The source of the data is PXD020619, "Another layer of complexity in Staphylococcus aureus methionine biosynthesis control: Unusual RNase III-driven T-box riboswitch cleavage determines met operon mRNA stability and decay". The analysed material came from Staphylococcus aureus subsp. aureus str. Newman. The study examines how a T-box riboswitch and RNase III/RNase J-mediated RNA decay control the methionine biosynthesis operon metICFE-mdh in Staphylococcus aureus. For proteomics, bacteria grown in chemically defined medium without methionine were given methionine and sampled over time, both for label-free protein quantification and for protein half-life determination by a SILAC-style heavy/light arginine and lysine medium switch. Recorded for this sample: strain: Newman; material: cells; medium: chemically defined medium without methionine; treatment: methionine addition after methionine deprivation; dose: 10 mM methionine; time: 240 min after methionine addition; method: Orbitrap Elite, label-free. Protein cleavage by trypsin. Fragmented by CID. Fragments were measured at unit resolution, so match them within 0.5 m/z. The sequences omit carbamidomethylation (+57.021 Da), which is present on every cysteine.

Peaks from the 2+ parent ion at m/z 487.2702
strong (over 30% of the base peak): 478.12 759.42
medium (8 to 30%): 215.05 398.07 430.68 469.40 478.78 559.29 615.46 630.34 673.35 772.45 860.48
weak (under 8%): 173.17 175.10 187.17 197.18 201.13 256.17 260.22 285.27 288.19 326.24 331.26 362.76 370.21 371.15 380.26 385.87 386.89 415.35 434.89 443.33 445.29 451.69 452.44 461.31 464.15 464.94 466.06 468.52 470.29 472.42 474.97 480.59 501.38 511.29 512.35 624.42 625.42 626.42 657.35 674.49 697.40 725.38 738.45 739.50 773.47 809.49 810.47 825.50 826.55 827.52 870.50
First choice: LTEANNALK
Match confidence: 0.99
Could also be: n/a
Chemical formula: C41H72N12O15
Monoisotopic mass: 972.5240 Da
Precursor mass error: +1.9 ppm
Explained intensity: 56%
Cleavages seen: 8 of 8
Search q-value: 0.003
From protein: Uncharacterized protein (NWMN_2332, A0A0H3KAC7)
Protein positions: 173-181
Organism: Staphylococcus aureus
Observed mass: 972.526 Da
Peak identities:
m/z 260.22: y2
m/z 331.26: y3
m/z 445.29: y4
m/z 559.29: y5
m/z 630.34: y6
m/z 759.42: y7
m/z 860.48: y8
m/z 430.68: y8 2+
m/z 215.05: b2
m/z 415.35: b4
m/z 827.52: b8
m/z 197.18: b2-H2O
m/z 326.24: b3-H2O
m/z 511.29: b5-H2O
m/z 697.40: b7-NH3
m/z 809.49: b8-H2O
m/z 810.47: b8-NH3
m/z 187.17: a2
m/z 478.12: prec-H2O 2+